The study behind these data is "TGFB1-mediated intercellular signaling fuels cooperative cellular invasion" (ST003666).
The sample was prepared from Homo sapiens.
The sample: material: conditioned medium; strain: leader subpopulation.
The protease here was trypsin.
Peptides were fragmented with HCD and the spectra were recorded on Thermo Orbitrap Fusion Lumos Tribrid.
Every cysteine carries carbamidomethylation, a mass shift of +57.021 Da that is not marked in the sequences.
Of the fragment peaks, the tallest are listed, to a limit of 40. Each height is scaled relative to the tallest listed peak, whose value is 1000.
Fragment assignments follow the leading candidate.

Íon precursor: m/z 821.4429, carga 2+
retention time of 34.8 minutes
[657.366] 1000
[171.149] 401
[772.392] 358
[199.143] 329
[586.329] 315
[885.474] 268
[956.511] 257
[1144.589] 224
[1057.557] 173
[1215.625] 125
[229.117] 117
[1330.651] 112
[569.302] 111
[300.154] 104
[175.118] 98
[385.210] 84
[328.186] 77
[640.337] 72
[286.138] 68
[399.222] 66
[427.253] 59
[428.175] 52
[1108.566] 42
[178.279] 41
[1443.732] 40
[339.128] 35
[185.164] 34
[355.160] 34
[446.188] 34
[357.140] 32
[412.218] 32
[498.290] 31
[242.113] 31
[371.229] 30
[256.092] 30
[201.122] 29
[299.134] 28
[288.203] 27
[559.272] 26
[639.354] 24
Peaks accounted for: 175.12: y1 +R | 288.20: y2 +L | 586.33: y5 +PSN | 657.37: y6 +A | 772.39: y7 +D | 885.47: y8 +I | 956.51: y9 +A | 1057.56: y10 +T | 1144.59: y11 +S | 1215.63: y12 +A | 1330.65: y13 +D | 1443.73: y14 +I | 199.14: b2 +VV | 427.25: b4 +ID | 498.29: b5 +A | 569.30: y5-NH3 | 639.35: y6-H2O | 640.34: y6-NH3 | 171.15: a2 | 201.12: internal ID-CO | 229.12: internal ID | 299.13: internal PSN | 300.15: internal IDA | 328.19: internal VID | 399.22: internal VIDA | 412.22: internal PSNL
Matches:
1. VVIDASTAIDAPSNLR	0.99
Intensity explained: 89%
Backbone bonds with an ion: 12 of 15
Taxon: Homo sapiens
Measured neutral mass: 1640.871 Da
Cleavage: one end was not made by the enzyme
Stretches of unproven order: P12-N14